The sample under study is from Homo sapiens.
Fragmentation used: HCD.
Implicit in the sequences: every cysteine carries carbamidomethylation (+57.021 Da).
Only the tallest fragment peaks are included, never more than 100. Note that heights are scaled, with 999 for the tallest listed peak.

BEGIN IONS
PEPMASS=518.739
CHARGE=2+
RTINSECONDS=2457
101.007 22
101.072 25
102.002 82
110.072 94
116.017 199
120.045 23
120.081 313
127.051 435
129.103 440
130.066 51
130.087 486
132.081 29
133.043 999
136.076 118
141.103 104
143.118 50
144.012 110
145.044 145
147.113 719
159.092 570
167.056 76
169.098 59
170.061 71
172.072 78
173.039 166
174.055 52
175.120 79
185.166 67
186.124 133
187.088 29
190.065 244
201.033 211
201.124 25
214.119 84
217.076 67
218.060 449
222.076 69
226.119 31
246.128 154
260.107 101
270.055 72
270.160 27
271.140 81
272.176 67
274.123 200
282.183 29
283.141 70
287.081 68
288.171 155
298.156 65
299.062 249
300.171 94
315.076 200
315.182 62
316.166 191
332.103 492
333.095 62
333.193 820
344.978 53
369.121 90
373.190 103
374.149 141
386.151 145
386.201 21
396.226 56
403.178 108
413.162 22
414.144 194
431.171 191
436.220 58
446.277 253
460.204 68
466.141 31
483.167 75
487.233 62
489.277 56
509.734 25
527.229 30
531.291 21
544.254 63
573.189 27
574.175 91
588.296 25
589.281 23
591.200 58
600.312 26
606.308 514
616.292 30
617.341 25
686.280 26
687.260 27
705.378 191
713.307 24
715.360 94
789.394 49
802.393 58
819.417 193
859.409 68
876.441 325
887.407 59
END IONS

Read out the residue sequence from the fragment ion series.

The precursor at m/z 518.739, charge 2+, has a neutral mass of 1035.463 Da.

The y series is read from the C-terminus and starts from water plus a proton (19.018):
y1 147.113: +128.095 = K
y2 333.193: +186.080 = W
y3 446.277: +113.084 = L/I
y4 606.308: +160.031 = C(+57.02)
y5 705.378: +99.070 = V
y6 819.417: +114.039 = N
y7 876.441: +57.024 = G
The gap from the last y ion to the whole peptide (MH+) is 160.03, which corresponds to C(+57.02)

b series from the N-terminal end, starting value H+ (1.007):
b2 218.060: +217.053 = possibly C(+57.02) + G (order not shown)
b3 332.103: +114.043 = N
b4 431.171: +99.068 = V
b5 591.200: +160.029 = C(+57.02)
Between the last b ion and the whole peptide (MH+ - H2O): 427.26 = residues not identified by this step

The peptide matched here is CGNVCLWK; its mass is calculated as 1035.463 Da. Telling L from I takes more than these masses.

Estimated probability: 0.99
Fragment assignments:
mz,ion
129.103,y1-H2O
130.087,y1-NH3
133.043,a1
147.113,y1
159.092,immonium W
172.072,internal GN
186.124,internal NV-CO
190.065,a2
214.119,internal NV
218.060,b2
246.128,internal CL-CO
260.107,internal VC
271.140,internal GNV
272.176,internal LW-CO
274.123,internal CL
300.171,internal LW
315.076,b3-NH3
315.182,y2-H2O
316.166,y2-NH3
332.103,b3
333.193,y2
373.190,internal VCL
374.149,internal NVC
403.178,a4
413.162,b4-H2O
414.144,b4-NH3
431.171,b4
446.277,y3
460.204,internal CLW
487.233,internal NVCL
509.734,parent-H2O^2
573.189,b5-H2O
574.175,b5-NH3
588.296,y4-H2O
589.281,y4-NH3
591.200,b5
606.308,y4
686.280,b6-H2O
687.260,b6-NH3
705.378,y5
802.393,y6-NH3
819.417,y6
859.409,y7-NH3
876.441,y7